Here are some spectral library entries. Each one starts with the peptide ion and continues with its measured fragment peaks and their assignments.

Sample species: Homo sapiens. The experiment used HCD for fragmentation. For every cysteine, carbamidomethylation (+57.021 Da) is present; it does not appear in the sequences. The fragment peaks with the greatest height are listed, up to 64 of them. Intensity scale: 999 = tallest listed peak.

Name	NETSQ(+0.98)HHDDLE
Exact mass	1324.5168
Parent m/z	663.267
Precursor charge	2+
	(101.07 82)
	(102.06 283) "imm E"
	(110.07 106) "imm H"
	(130.05 94) "y1-H2O+"
	(148.06 460) "y1+"
	(171.08 88)
	(173.06 62)
	(185.06 85)
	(190.08 76)
	(199.07 205) "int. SQ(+0.98)-H2O"
	(201.12 69) "int. DL-CO"
	(216.10 768) "a2+"
	(217.08 69) "int. SQ(+0.98)"
	(226.08 288) "b2-H2O+"
	(227.07 66) "b2-NH3+"
	(229.12 83) "int. DL"
	(244.09 831) "b2+"
	(245.08 66)
	(261.14 262) "y2+"
	(301.11 150)
	(345.14 145) "b3+"
	(467.17 61) "b8-NH3++"
	(481.17 97)
	(515.18 73)
	(515.68 69)
	(516.17 64)
	(523.71 66)
	(524.19 109) "b9-H2O++"
	(524.68 196) "b9-NH3++"
	(532.71 126)
	(533.20 999) "b9++"
	(541.23 61)
	(541.73 219) "y9++"
	(567.23 75)
	(575.74 302)
	(580.73 81) "b10-H2O++"
	(581.23 98) "b10-NH3++"
	(589.74 452) "b10++"
	(597.24 103) "y10-H2O++"
	(602.23 64)
	(606.25 113) "y10++"
	(611.24 152)
	(628.26 186) "y5+"
	(629.64 58)
	(629.97 59)
	(633.75 60)
	(645.26 116)
	(645.75 144)
	(646.24 129)
	(654.26 274) "p-H2O++"
	(654.76 327) "p-NH3++"
	(721.25 63)
	(765.32 191) "y6+"
	(822.30 127)
	(835.33 62) "b7+"
	(894.36 76) "y7+"
	(935.39 105)
	(950.37 66) "b8+"
	(981.39 317) "y8+"
	(1064.43 81) "y9-H2O+"
	(1065.39 213) "b9+"
	(1081.46 65)
	(1082.44 579) "y9+"
	(1178.47 62) "b10+"
Certainty: 99%

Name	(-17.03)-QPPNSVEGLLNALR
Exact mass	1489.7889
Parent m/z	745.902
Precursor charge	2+
	(115.09 35)
	(120.08 158)
	(129.10 51)
	(130.07 432)
	(131.08 98)
	(136.08 57)
	(158.09 44) "y1-NH3+"
	(159.08 131)
	(159.09 39)
	(167.08 143)
	(170.06 132)
	(175.12 343) "y1+"
	(181.10 294) "a2+"
	(183.15 62)
	(184.11 358) "int. PN-CO"
	(185.13 48) "int. AL"
	(197.13 38)
	(201.12 35)
	(202.08 42) "int. NS"
	(209.09 343) "b2+"
	(211.14 44)
	(212.10 448) "int. PN"
	(254.11 44)
	(255.15 50)
	(271.14 54)
	(271.17 47) "y2-NH3+"
	(272.17 220)
	(281.12 290) "int. PNS-H2O"
	(288.20 122) "y2+"
	(299.13 248) "int. PNS"
	(299.17 73) "int. LNA"
	(306.14 46) "b3+"
	(334.09 37)
	(335.17 72)
	(352.20 46)
	(353.18 74)
	(359.24 113) "y3+"
	(380.19 55)
	(392.19 82) "a4+"
	(420.19 108) "b4+"
	(456.25 47)
	(473.28 204) "y4+"
	(489.21 279) "b5-H2O+"
	(498.27 81)
	(507.22 206) "b5+"
	(543.25 68)
	(560.28 39)
	(561.27 46)
	(586.37 252) "y5+"
	(588.27 79) "b6-H2O+"
	(611.35 125)
	(699.45 79) "y6+"
	(726.38 36)
	(756.47 638) "y7+"
	(867.50 120) "y8-H2O+"
	(885.51 999) "y8+"
	(984.58 359) "y9+"
	(1053.62 44)
	(1054.60 36)
	(1071.62 229) "y10+"
	(1168.65 41)
	(1185.65 76) "y11+"
	(1265.69 71) "y12-NH3+"
	(1282.71 108) "y12+"
Certainty: 99%